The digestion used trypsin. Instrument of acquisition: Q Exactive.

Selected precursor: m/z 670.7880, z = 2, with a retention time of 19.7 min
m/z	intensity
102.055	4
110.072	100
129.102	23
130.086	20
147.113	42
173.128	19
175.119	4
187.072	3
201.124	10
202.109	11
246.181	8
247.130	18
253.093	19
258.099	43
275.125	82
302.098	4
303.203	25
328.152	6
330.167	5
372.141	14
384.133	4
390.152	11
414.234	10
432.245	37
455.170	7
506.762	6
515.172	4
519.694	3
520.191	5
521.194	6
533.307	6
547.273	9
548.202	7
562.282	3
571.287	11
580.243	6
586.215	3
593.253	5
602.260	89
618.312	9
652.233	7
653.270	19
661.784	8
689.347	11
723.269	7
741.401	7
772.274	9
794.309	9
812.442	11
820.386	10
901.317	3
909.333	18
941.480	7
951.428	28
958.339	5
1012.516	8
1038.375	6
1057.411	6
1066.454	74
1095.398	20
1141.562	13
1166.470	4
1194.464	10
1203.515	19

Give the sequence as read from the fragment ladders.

Precursor neutral mass is 1339.561 Da (m/z 670.7880, charge state 2+).

From a start of water plus a proton (19.018), the y ions read from the C-terminal end:
y1 147.113: +128.095 = K
y2 246.181: +99.068 = V
y3 303.203: +57.022 = G
y4 432.245: +129.042 = E
y5 547.273: +115.028 = D
y6 618.312: +71.039 = A
y7 689.347: +71.035 = A
y8 820.386: +131.039 = M
y9 951.428: +131.042 = M
y10 1066.454: +115.026 = D
y11 1203.515: +137.061 = H
Remainder from the last y ion to MH+: 137.05 = H

b ladder, starting at 1.007 for a proton, read from the N-terminus:
b2 275.125: +274.118 = maybe H + H
b3 390.152: +115.027 = D
b4 521.194: +131.042 = M
b5 652.233: +131.039 = M
b6 723.269: +71.036 = A
b7 794.309: +71.040 = A
b8 909.333: +115.024 = D
b9 1038.375: +129.042 = E
b10 1095.398: +57.023 = G
b11 1194.464: +99.066 = V
What remains between the final b ion and the whole peptide (MH+, less water)? 128.09 = K

Answer: the peptide is HHDMMAADEGVK, with calculated mass 1339.565 Da.

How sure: very strong
Peak assignments: imm(E) 102.06, imm(H) 110.07, y1-H2O 129.10, y1-NH3 130.09, y1 147.11, internal AD 187.07, y2 246.18, a2 247.13, internal HD 253.09, b2 275.13, internal DEG 302.10, y3 303.20, b3-H2O 372.14, internal HDM 384.13, b3 390.15, y4-H2O 414.23, y4 432.25, b8++ 455.17, internal HDMM 515.17, b9++ 519.69, b4 521.19, y5 547.27, b10++ 548.20, y11-H2O++ 593.25, y11++ 602.26, y6 618.31, b5 652.23, precursor-H2O++ 661.78, y7 689.35, b6 723.27, b7 794.31, y8 820.39, b8 909.33, y9 951.43, b9 1038.38, y10 1066.45, b10 1095.40, a11 1166.47, b11 1194.46, y11 1203.52